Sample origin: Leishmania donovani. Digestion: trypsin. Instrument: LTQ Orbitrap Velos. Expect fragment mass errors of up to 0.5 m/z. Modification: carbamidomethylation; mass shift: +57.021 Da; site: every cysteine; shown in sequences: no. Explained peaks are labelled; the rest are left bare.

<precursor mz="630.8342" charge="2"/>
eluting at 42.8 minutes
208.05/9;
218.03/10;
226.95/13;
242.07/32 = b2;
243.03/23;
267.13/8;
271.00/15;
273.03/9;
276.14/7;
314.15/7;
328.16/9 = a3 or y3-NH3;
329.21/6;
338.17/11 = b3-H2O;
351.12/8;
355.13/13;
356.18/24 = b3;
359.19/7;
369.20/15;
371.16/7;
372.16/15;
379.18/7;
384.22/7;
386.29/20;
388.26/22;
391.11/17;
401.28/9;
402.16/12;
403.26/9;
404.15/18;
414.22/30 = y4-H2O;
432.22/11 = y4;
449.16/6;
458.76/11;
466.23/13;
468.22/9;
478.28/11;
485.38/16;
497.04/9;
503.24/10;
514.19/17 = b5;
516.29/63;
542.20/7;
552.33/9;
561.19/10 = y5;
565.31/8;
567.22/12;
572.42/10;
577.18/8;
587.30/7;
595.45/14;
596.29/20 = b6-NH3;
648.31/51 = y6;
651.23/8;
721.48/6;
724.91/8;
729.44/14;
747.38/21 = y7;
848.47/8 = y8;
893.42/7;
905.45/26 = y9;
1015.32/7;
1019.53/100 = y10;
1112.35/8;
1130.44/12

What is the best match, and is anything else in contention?
IQNGTVSESAVR, probability 99%

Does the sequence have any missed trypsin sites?
No missed cleavages.

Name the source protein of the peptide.
Fructose-bisphosphate aldolase (C7DTJ5), residues 163 to 174; number of other genes with the same peptide: 3.